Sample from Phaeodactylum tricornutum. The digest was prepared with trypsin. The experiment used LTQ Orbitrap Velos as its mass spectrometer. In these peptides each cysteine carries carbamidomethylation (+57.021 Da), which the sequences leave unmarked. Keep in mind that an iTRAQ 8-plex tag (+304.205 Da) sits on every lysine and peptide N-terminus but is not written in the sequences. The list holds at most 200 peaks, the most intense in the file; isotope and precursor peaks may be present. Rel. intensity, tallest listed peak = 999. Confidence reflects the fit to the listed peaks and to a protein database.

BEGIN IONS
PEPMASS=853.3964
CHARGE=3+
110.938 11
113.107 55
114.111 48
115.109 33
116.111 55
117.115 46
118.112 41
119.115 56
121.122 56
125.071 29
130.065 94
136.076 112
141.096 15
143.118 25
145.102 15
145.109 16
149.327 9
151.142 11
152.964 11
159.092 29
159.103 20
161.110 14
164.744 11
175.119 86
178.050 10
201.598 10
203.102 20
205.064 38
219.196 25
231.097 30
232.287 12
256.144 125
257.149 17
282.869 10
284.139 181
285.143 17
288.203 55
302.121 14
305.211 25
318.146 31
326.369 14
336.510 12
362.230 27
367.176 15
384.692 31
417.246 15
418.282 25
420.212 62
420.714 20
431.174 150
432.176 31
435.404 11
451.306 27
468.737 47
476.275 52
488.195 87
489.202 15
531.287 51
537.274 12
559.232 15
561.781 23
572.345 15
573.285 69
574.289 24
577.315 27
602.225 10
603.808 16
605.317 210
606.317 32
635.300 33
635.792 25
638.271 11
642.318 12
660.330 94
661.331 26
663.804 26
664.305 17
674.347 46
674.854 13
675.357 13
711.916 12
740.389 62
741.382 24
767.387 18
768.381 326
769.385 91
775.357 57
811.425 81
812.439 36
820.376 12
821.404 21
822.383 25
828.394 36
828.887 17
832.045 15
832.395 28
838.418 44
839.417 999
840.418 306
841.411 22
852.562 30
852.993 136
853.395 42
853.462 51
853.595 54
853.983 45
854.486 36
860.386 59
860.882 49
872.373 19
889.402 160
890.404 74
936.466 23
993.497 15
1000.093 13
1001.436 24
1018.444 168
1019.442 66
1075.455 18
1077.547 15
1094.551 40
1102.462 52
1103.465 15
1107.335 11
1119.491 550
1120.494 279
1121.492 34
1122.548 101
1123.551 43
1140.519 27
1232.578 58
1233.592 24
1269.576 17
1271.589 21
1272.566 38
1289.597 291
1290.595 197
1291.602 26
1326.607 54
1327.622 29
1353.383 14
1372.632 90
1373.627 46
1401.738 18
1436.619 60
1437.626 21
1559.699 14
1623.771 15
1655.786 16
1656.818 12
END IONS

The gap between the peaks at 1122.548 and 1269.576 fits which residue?
Measured gap 147.028 versus residue mass 147.035: a match to methionine (M) with oxidation.

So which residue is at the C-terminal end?
Residue: arginine (R).

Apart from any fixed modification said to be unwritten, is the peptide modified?
Yes, oxidation on M8.

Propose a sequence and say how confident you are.
GNEYAPWM[+15.9949]GITENDENEIR
How sure: 99%

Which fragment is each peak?
113.107	reporter ion
114.111	reporter ion
115.109	reporter ion
116.111	reporter ion
117.115	reporter ion
118.112	reporter ion
119.115	reporter ion
121.122	reporter ion
136.076	imm Y
159.092	imm W
175.119	y1
203.102	internal TE-CO
205.064	internal M[+15.9949]G
231.097	internal TE
256.144	internal PW-CO
257.149	internal PW-CO isotope
284.139	internal PW
285.143	internal PW isotope
288.203	y2
305.211	cleaved tag
318.146	internal M[+15.9949]GI
362.230	b1
417.246	y3
431.174	internal PWM[+15.9949]
432.176	internal PWM[+15.9949] isotope
476.275	b2
488.195	internal PWM[+15.9949]G
489.202	internal PWM[+15.9949]G isotope
531.287	y4
605.317	b3
606.317	b3 isotope
642.318	y5-H2O
660.330	y5
661.331	y5 isotope
740.389	a4
768.381	b4
769.385	b4 isotope
775.357	y6
811.425	a5
821.404	b5-H2O
822.383	b5-NH3
839.417	b5
840.418	b5 isotope
853.395	prec+++
860.386	y14++
860.882	y14++ isotope
872.373	y7-NH3
889.402	y7
890.404	y7 isotope
936.466	b6
1018.444	y8
1019.442	y8 isotope
1094.551	a7
1102.462	y9-NH3
1103.465	y9-NH3 isotope
1119.491	y9
1120.494	y9 isotope
1121.492	y9 2nd isotope
1122.548	b7
1123.551	b7 isotope
1232.578	y10
1233.592	y10 isotope
1269.576	b8
1271.589	y11-H2O
1272.566	y11-NH3
1289.597	y11
1290.595	y11 isotope
1291.602	y11 2nd isotope
1326.607	b9
1327.622	b9 isotope
1372.632	y12-CH4SO
1373.627	y12-CH4SO isotope
1436.619	y12
1437.626	y12 isotope

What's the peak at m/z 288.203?
Peak m/z 288.203 -> y2: the last 2 residues (IR), charge 1+.

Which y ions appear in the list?
y1, y2, y3, y4, y5, y6, y7, y8, y9, y10, y11, y12 and y14.

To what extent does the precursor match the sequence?
Theoretical m/z = 853.3972, thus error = -0.9 ppm.